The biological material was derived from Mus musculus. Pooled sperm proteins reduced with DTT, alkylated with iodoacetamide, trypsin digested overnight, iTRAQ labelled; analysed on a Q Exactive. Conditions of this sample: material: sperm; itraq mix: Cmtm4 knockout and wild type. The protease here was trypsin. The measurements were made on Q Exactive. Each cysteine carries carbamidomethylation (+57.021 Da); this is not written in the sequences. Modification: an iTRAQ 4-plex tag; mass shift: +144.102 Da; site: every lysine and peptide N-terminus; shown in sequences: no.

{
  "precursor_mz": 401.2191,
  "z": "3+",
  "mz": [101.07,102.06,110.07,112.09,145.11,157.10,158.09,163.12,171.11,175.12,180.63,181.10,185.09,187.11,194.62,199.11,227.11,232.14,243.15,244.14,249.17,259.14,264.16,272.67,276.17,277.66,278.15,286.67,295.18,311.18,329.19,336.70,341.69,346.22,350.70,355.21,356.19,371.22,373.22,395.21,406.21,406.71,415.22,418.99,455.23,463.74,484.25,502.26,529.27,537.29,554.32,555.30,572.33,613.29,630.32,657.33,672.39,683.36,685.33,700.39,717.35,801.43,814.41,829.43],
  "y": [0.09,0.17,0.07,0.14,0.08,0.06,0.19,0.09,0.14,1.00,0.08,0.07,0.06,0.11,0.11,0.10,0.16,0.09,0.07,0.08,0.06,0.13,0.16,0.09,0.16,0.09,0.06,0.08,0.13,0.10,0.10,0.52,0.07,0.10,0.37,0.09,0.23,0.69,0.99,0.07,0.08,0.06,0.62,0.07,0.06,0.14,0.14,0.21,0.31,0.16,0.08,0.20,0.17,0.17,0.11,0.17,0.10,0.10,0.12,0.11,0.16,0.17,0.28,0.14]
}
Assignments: 175.12 is y(1) +R, 276.17 is y(2) +T, 373.22 is y(3) +P, 187.11 is y(3)^2, 502.26 is y(4) +E, 630.32 is y(5) +Q, 717.35 is y(6) +S, 814.41 is y(7) +P, 232.14 is b(1) +S, 194.62 is b(2)^2 +R, 572.33 is b(4) +PS, 286.67 is b(4)^2, 700.39 is b(5) +Q, 350.70 is b(5)^2, 829.43 is b(6) +E, 415.22 is b(6)^2, 463.74 is b(7)^2 +P, 158.09 is y(1)-17, 259.14 is y(2)-17, 355.21 is y(3)-18, 356.19 is y(3)-17, 484.25 is y(4)-18, 613.29 is y(5)-17, 371.22 is b(2)-17, 554.32 is b(4)-18, 555.30 is b(4)-17, 277.66 is b(4)-18^2, 278.15 is b(4)-17^2, 683.36 is b(5)-17, 341.69 is b(5)-18^2, 406.21 is b(6)-18^2, 406.71 is b(6)-17^2, 455.23 is b(7)-17^2, 672.39 is a(5), 801.43 is a(6), 395.21 is prec-18^3, 157.10 is internal PS-28, 171.11 is internal PT-28, 181.10 is internal PT-18, 185.09 is internal PS, 199.11 is internal PT, 101.07 is immonium Q, 102.06 is immonium E, 112.09 is immonium R-17, 145.11 is whole tag
Peptide candidates:
* SRPSQEPTR - 99%
Molecular formula: C46[13C]3H84N17[15N]O17; Calculated monoisotopic mass: 1200.6333 Da; Intensity explained: 76%; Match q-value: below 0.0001; Protein match: DnaJ homolog subfamily B member 1 (Dnajb1, Q9QYJ3); Residues: 149-157; Organism: Mus musculus; Observed mass: 1200.635 Da